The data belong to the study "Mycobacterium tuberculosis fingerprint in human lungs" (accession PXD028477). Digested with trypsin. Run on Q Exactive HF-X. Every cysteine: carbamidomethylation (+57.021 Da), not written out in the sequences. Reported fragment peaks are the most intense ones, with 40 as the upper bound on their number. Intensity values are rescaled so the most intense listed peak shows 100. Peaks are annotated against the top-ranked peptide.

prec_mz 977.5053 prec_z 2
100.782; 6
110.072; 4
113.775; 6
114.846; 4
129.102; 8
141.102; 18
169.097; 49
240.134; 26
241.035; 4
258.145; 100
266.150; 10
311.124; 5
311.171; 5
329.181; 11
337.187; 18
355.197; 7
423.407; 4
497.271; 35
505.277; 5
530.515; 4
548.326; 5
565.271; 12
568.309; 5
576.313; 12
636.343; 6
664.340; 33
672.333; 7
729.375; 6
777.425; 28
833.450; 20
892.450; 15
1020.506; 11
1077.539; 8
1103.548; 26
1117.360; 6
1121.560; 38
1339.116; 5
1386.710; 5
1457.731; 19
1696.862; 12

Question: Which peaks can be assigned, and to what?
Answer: {"y3 +PAA": 258.15, "y4 +A": 329.18, "y6 +PA": 497.27, "y7 +A": 568.31, "y10 +PPA": 833.45, "b5": 565.27, "b6 +V": 664.34, "b7 +L": 777.43, "b8 +N(+0.98)": 892.45, "b10 +GA": 1020.51, "b11 +T": 1121.56, "b14 +PPA": 1386.71, "b15 +A": 1457.73, "b15²⁺": 729.38, "b18 +PAA": 1696.86, "y3-H2O": 240.13, "y4-H2O": 311.17, "b11-H2O": 1103.55, "a6": 636.34, "int. PA-CO": 141.10, "int. PA": 169.10, "int. PPA": 266.15, "int. PPAA": 337.19, "int. PPAAPA": 505.28, "imm H": 110.07}

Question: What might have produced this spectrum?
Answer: ADIQHVLN(+0.98)GATPPAAPAAPAA (0.99)

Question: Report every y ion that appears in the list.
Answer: y3, y4, y6, y7 and y10.

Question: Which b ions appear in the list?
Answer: b5, b6, b7, b8, b10, b11, b14, b15 and b18.